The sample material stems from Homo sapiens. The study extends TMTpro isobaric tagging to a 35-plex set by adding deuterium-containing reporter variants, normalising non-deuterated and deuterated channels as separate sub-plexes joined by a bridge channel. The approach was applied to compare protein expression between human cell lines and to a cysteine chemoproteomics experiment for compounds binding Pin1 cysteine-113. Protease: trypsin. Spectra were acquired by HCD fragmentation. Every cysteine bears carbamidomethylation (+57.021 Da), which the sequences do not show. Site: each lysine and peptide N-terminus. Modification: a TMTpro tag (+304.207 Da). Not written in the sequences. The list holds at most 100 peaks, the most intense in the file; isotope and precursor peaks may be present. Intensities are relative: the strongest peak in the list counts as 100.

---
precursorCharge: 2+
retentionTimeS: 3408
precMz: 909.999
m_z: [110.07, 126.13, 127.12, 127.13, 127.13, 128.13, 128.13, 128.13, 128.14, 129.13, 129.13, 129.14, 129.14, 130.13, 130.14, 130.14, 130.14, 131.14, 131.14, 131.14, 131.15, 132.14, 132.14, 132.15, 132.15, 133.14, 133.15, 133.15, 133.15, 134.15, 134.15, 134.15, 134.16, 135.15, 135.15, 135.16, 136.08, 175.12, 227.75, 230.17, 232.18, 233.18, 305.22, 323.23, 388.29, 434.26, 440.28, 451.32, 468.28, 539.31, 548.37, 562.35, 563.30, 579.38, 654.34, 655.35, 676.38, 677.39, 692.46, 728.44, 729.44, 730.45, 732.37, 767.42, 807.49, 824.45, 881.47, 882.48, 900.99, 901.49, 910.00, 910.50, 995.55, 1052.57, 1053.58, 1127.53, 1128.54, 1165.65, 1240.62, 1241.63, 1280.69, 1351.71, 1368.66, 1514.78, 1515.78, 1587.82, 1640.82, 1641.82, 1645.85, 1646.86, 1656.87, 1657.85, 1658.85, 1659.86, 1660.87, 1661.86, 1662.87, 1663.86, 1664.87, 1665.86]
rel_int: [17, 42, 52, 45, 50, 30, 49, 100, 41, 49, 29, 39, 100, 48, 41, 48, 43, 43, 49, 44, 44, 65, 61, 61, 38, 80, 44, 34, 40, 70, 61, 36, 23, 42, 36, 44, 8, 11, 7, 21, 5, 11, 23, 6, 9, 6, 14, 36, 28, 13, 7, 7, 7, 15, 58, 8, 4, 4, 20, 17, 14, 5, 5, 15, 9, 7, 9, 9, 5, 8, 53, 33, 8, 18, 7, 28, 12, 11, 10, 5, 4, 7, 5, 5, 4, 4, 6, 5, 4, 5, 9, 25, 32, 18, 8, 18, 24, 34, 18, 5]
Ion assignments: y1 at 451.32, y2 at 579.38, y3 at 692.46, y4 at 807.49, y6 at 995.55, y7 at 1052.57, y8 at 1165.65, y9 at 1280.69, y10 at 1351.71, b1 at 468.28, b2 at 539.31, b3 at 654.34, b4 at 767.42, b5 at 824.45, b6 at 881.47, b8 at 1127.53, b9 at 1240.62, y2-17 at 562.35, a1 at 440.28, precursor-18^2+ at 900.99, precursor-17^2+ at 901.49, precursor^2+ at 910.00, immonium Y at 136.08, intact tag at 305.22, reporter ion at 126.13, reporter ion at 127.12, reporter ion at 127.13, reporter ion at 127.13, reporter ion at 128.13, reporter ion at 128.13, reporter ion at 128.13, reporter ion at 128.14, reporter ion at 129.13, reporter ion at 129.13, reporter ion at 129.14, reporter ion at 129.14, reporter ion at 130.13, reporter ion at 130.14, reporter ion at 130.14, reporter ion at 130.14, reporter ion at 131.14, reporter ion at 131.14, reporter ion at 131.14, reporter ion at 131.15, reporter ion at 132.14, reporter ion at 132.14, reporter ion at 132.15, reporter ion at 132.15, reporter ion at 133.14, reporter ion at 133.15, reporter ion at 133.15, reporter ion at 133.15, reporter ion at 134.15, reporter ion at 134.15, reporter ion at 134.15, reporter ion at 134.16, reporter ion at 135.15, reporter ion at 135.15, reporter ion at 135.16, b3 iso1 at 655.35, b6 iso1 at 882.48, precursor^2+ iso1 at 910.50, y7 iso1 at 1053.58, b8 iso1 at 1128.54, b9 iso1 at 1241.63
ID: YADIGGMDIQK
ID confidence: very high, 99%
Formula: C68[13C]14H133N15[15N]4O24S
Bonds covered: 10 of 10
Source protein: 26S proteasome regulatory subunit 6B (PSMC4, P43686)
Taxon: Homo sapiens
Specificity: one end was not made by the enzyme
Order not shown by the fragments: none